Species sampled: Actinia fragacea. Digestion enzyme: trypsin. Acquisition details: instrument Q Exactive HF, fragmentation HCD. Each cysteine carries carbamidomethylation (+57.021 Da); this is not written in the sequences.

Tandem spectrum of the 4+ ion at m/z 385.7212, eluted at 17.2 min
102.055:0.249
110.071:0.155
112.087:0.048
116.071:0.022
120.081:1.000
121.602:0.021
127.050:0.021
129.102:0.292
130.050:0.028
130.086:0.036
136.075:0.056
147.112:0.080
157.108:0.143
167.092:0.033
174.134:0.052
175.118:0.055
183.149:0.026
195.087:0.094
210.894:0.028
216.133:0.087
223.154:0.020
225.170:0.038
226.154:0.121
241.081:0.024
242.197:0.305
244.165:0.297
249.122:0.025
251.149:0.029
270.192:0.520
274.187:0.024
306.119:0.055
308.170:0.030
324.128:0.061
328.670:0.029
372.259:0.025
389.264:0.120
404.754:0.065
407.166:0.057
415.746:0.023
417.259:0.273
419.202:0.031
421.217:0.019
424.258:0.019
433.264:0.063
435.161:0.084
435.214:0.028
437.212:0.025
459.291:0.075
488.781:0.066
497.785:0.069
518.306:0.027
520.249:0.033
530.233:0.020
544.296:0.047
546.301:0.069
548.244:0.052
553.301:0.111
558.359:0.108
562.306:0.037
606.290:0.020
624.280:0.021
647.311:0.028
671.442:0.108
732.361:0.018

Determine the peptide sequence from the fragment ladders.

Converting the precursor at m/z 385.7212 (4+) to neutral mass gives 1538.856 Da.

Reading from the C-terminal end, the y series starts at water plus a proton (19.018):
y1 147.112: +128.094 = K
y2 244.165: +97.053 = P
y3 372.259: +128.094 = K
y4 459.291: +87.032 = S
y5 558.359: +99.068 = V
y6 671.442: +113.083 = L/I
Remaining mass between the last y ion and MH+: 868.42 = an open gap

b ladder as read from the N-terminus, with a proton (1.007) as the base:
b2 270.192: +269.185 = a gap that fits L/I + R (order open)
b3 417.259: +147.067 = F
b4 546.301: +129.042 = E
b 732.361: +186.060 = a gap that fits W, or A + D, or E + G (order open)

From b 732.361, y 671.442 and the neutral mass: 137.07 = H

The steps fix (269.185 Da)FE(186.060 Da)HLVSKPK, where a mass stands for residues that they leave open. Read L as L or I.

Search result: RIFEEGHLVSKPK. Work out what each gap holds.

- RI: calculated 269.185, observed 269.185
- EG: calculated 186.064, observed 186.060
The peptide's calculated mass is 1538.857 Da.

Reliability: near certain, 99%
Fragment ions:
147.112 y1
244.165 y2
372.259 y3
459.291 y4
558.359 y5
671.442 y6
404.754 y7++
433.264 y8++
497.785 y9++
562.306 y10++
270.192 b2
417.259 b3
546.301 b4
732.361 b6
435.214 b7++
129.102 y1-H2O
130.086 y1-NH3
226.154 y2-H2O
424.258 y8-H2O++
488.781 y9-H2O++
553.301 y10-H2O++
242.197 a2
389.264 a3
518.306 a4
167.092 int(GH-CO)
195.087 int(GH)
216.133 int(SK)
223.154 int(HL-CO)
251.149 int(HL)
306.119 int(EGH-H2O)
308.170 int(GHL)
324.128 int(EGH)
437.212 int(EGHL)
102.055 imm E
110.071 imm H
112.087 imm R-NH3
120.081 imm F